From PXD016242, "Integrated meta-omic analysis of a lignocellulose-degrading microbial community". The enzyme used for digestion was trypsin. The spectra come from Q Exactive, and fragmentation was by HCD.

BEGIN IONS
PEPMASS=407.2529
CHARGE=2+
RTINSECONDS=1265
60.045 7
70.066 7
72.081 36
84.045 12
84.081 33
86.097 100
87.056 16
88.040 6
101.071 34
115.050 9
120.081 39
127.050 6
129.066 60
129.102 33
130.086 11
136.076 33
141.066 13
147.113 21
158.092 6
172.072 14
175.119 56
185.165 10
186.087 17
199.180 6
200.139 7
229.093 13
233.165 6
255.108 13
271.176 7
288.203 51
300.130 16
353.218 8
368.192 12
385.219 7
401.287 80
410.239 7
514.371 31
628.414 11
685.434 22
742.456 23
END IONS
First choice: AGGNIILR - secure, 99%
Modifications: none
Calculated monoisotopic mass: 812.4868 Da
Backbone bonds with an ion: 7 of 7
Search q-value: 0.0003
Neutral mass: 812.491 Da
Peak assignments:
| m/z | ion |
|---|---|
| 86.097 | immonium L/I |
| 87.056 | immonium N |
| 101.071 | a2 |
| 115.050 | int GG |
| 129.066 | b2 |
| 158.092 | a3 |
| 172.072 | int GN |
| 175.119 | y1 |
| 186.087 | b3 |
| 229.093 | int GGN |
| 271.176 | y2-NH3 |
| 288.203 | y2 |
| 300.130 | b4 |
| 401.287 | y3 |
| 514.371 | y4 |
| 628.414 | y5 |
| 685.434 | y6 |
| 742.456 | y7 |